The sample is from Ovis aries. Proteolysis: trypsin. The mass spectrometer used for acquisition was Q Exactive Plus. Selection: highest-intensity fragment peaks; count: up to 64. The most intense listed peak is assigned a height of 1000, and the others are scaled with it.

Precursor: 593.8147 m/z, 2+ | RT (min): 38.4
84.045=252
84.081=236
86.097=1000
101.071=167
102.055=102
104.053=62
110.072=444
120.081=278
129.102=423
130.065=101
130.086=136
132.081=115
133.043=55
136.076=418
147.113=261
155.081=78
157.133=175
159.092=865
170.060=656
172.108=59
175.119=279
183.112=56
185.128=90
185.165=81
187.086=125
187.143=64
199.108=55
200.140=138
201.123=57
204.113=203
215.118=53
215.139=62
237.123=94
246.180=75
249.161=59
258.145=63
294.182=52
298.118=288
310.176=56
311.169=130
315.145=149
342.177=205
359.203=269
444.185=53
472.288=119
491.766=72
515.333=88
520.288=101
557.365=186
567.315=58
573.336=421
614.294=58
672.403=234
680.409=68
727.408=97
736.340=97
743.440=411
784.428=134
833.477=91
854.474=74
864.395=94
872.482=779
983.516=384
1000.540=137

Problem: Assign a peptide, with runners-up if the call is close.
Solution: WQEAVTLPSR (99%)

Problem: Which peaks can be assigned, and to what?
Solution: {"86.097": "imm(L/I)", "159.092": "imm(W)", "872.482": "y8", "573.336": "y5", "743.440": "y7", "983.516": "y9-17", "298.118": "b2-17", "175.119": "y1", "359.203": "y3", "84.045": "imm(E-18)", "672.403": "y6", "342.177": "y3-17", "101.071": "imm(Q)", "315.145": "b2", "1000.540": "y9", "472.288": "y4", "102.055": "imm(E)", "854.474": "y8-18", "491.766": "y9-18(2+)", "187.143": "int(TL-28)", "215.139": "int(TL)", "614.294": "b5", "201.123": "int(VT)", "183.112": "int(VT-18)", "444.185": "b3"}

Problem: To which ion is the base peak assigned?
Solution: At m/z 86.097 the ion is imm(L/I), which denotes the immonium ion of leucine or isoleucine.